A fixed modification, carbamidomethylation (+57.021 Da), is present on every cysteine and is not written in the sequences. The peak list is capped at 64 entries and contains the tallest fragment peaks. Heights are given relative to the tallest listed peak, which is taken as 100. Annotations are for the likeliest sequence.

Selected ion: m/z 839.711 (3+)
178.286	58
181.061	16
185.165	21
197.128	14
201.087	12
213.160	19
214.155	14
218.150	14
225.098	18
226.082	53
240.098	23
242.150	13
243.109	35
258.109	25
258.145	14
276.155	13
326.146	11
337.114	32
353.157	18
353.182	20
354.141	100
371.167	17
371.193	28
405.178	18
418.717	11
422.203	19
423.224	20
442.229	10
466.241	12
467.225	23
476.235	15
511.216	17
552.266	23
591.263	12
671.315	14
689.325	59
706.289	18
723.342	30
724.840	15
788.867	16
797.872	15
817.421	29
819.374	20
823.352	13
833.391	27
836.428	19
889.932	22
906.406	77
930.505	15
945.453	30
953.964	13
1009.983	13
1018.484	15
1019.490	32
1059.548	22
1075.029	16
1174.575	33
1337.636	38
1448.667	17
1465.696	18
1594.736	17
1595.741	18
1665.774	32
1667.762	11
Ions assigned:
| m/z | ion |
|---|---|
| 218.150 | y2 +AK |
| 476.235 | y4 +EE |
| 706.289 | y6 +DD |
| 819.374 | y7 +I |
| 906.406 | y8 +S |
| 1019.490 | y9 +I |
| 213.160 | b2 +LV |
| 591.263 | b5 +MSC |
| 823.352 | b7 +MT |
| 185.165 | a2 |
Rank 1: LVMSCMTPASDGTFISIDDEEAK [0.90]
Modified residues: only the fixed ones
Molecular formula: C105H169N25O40S3
Theoretical neutral mass: 2516.1121 Da
Cleavages seen: 9 of 22
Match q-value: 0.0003
Protein match: NADH-quinone oxidoreductase subunit G (nuoG, Q8XCX2)
Organism: Escherichia coli
Residues the ladder does not order: L1-V2, M3-C5, M6-T7, P8-F14, A22-K23
Probable co-eluting peptide: QNQLEQLAEQYDELKHEFEK (3+), giving b2 243.109, y2 276.155, b3 371.167, y3 423.224, y4 552.266, y5 689.325, y6 817.421, y7 930.505, y8 1059.548, y9 1174.575, y10 1337.636, y11 1465.696, y12 1594.736, y13 1665.774

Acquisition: The sample material stems from Escherichia coli. The study develops and validates false-discovery-rate estimation for protein-protein interactions identified by crosslinking mass spectrometry in E. coli. In this dataset, complexes affinity-purified from E. coli K12 strains with endogenously SPA-tagged RpoB, NusG or YacL were crosslinked with the photoactivatable crosslinker sulfo-SDA. Crosslinked peptides were separated by size exclusion and acquired per fraction in duplicate injections to map the binding site of YacL on RNA polymerase. Anti-FLAG pulldown with TEV elution; sulfo-SDA crosslinking (50-1000 µM) with UV stimulation at 365 nm; LysC/trypsin digestion; Superdex peptide SEC fractionation; nanoLC on 50 cm EASY-Spray C18; Orbitrap Fusion Lumos DDA with HCD; xiSEARCH. Sample details: run type: fraction series; strain: K12; material: affinity pull-down eluate from cell lysate; genotype: SPA-tagged yacL; treatment: anti-FLAG pull-down, bait YacL; extract: sulfo-SDA crosslinked tryptic peptides, peptide size exclusion fraction; fraction: SEC fraction 08. Protease for the digest: trypsin. Instrument of acquisition: Orbitrap Fusion Lumos.